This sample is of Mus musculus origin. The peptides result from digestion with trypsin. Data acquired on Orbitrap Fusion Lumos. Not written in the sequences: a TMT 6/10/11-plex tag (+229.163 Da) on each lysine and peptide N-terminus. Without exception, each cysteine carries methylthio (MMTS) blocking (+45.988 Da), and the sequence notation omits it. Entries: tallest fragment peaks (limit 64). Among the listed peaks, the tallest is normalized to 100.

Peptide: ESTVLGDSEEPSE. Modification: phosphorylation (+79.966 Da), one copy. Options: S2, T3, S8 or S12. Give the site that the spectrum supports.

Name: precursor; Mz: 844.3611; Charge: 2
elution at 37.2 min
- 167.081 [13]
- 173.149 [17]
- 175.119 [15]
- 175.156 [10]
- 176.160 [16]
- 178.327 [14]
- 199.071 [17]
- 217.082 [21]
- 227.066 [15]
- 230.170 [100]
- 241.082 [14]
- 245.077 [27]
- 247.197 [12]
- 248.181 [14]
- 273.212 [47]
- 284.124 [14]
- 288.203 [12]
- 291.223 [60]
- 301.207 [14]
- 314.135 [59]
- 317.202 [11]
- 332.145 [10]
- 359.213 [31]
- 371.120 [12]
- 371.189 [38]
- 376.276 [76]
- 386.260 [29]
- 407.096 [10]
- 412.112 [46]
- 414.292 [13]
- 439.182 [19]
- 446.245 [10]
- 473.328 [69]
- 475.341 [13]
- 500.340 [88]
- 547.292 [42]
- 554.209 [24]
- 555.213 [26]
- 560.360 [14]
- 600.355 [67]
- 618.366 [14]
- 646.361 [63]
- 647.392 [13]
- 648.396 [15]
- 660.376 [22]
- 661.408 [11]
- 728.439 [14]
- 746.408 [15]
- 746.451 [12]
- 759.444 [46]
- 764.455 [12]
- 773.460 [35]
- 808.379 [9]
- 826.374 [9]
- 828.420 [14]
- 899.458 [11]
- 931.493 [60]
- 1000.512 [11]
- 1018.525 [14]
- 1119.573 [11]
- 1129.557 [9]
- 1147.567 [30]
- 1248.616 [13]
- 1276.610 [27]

There is a fit between y3 at 412.112, b9 at 1147.567 and b10 at 1276.610 and S12, and none between y3 at 412.112, b9 at 1147.567 and b10 at 1276.610 and S8. A modification at S12 accounts for b4 at 646.361, b5 at 759.444 and b7 at 931.493, whereas one at T3 does not. Agreement with b4 at 646.361, b5 at 759.444 and b7 at 931.493 is found for S12 but not for S2. The modification is located at S12, i.e. ESTVLGDSEEPS(ph)E.

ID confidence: 99%
Fragment annotation:
| m/z | ion |
|---|---|
| 217.08 | y2-98 |
| 230.17 | whole tag |
| 314.14 | y3-98 |
| 359.21 | b1 |
| 412.11 | y3 |
| 446.25 | b2 |
| 547.29 | b3 |
| 618.37 | a4 |
| 646.36 | b4 |
| 759.44 | b5 |
| 931.49 | b7 |
| 1000.51 | b8-18 |
| 1018.53 | b8 |
| 1119.57 | a9 |
| 1129.56 | b9-18 |
| 1147.57 | b9 |
| 1248.62 | a10 |
| 1276.61 | b10 |